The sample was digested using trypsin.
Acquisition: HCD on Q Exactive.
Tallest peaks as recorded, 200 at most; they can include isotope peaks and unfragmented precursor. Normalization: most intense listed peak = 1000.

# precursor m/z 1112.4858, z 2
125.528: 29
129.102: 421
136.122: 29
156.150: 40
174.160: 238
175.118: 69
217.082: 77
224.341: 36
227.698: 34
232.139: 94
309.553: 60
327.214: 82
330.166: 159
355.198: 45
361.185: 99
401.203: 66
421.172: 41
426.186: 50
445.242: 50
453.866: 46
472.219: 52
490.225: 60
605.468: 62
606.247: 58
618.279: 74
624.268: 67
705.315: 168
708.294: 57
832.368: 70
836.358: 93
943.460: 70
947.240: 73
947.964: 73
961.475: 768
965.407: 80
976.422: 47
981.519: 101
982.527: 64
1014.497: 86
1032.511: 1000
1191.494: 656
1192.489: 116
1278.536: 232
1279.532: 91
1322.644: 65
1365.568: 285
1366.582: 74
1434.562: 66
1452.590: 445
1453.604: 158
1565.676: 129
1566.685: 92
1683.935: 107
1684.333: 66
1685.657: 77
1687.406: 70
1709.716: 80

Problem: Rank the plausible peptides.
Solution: TDLANGSLSSSPEEMSGAEEGR - 99%

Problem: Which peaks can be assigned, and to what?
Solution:
1191.49  y11+
1452.59  y14+
1365.57  y13+
1278.54  y12+
705.32  y7+
330.17  b3+
1453.60  y14+ isotope
1565.68  y15+
1192.49  y11+ isotope
361.19  y3+
232.14  y2+
836.36  y8+
1566.69  y15+ isotope
1279.53  y12+ isotope
965.41  y9+
1709.72  y17+
217.08  b2+
1366.58  y13+ isotope
618.28  y6+
175.12  y1+
1434.56  y14-H2O+
401.20  b4+
490.23  y4+
472.22  y4-H2O+

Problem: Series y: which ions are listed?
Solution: y1, y2, y3, y4, y6, y7, y8, y9, y11, y12, y13, y14, y15 and y17.

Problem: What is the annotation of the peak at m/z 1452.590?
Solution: Assignment for m/z 1452.590: y14+, i.e. the last 14 residues (SSSPEEMSGAEEGR), charge 1+.

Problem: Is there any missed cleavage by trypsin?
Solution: Missed sites: 0.

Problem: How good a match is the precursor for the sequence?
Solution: Since the calculated m/z is 1112.4871, the error works out to -1.2 ppm.